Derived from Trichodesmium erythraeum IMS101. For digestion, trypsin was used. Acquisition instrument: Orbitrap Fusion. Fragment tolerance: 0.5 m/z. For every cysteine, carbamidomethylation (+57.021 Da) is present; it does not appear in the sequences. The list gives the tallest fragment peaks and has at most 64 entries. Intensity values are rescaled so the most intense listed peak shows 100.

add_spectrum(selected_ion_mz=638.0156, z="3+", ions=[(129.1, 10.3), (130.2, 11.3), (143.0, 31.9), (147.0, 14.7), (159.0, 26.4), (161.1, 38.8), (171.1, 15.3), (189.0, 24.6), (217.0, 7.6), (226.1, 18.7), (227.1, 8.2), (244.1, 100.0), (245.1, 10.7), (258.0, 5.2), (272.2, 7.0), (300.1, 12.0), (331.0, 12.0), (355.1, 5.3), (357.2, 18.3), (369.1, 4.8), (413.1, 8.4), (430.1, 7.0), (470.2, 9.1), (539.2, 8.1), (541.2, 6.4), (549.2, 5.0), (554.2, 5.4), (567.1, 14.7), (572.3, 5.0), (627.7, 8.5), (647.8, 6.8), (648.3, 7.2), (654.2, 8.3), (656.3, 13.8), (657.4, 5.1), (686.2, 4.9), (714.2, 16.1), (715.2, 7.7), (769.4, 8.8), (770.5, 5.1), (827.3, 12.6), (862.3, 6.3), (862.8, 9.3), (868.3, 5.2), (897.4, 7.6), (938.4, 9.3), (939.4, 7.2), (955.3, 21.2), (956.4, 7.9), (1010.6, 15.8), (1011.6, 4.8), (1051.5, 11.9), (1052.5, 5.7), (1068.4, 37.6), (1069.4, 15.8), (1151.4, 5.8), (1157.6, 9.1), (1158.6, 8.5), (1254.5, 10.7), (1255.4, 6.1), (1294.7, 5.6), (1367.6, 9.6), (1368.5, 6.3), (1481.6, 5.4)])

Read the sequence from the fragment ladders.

For the precursor at m/z 638.0156 in charge state 3+, the neutral mass is 1911.025 Da.

y series, read from the C-terminus, starting from water plus a proton (19.018):
y1 147.0: +128.0 = K/Q
y2 244.1: +97.1 = P
y3 357.2: +113.1 = L/I
y4 470.2: +113.0 = L/I
y5 656.3: +186.1 = W
y6 769.4: +113.1 = L/I
y7 897.4: +128.0 = K/Q
y8 1010.6: +113.2 = L/I
y9 1157.6: +147.0 = F
y10 1294.7: +137.1 = H
Between the last y ion and the whole peptide (MH+): 617.3 = a gap, left open

Result: <617.3>HFL(K/Q)LWLLP(K/Q), incomplete where a mass is shown. L stands for leucine or isoleucine, which have the same mass.

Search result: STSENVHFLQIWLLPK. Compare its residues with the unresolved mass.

The gap of 617.3 is STSENV, calculated 617.266.
Total: 1911.025 Da calculated, 1911.025 Da from the precursor.

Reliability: very strong
Marked peaks:
- 147.0: y(1)
- 159.0: W immonium
- 161.1: a(2)
- 171.1: b(2)-H2O
- 189.0: b(2)
- 226.1: y(2)-H2O
- 244.1: y(2)
- 258.0: b(3)-H2O
- 357.2: y(3)
- 470.2: y(4)
- 572.3: b(10) 2+
- 648.3: y(10) 2+
- 656.3: y(5)
- 657.4: y(5) isotope
- 769.4: y(6)
- 770.5: y(6) isotope
- 862.8: y(14) 2+
- 897.4: y(7)
- 1010.6: y(8)
- 1011.6: y(8) isotope
- 1157.6: y(9)
- 1294.7: y(10)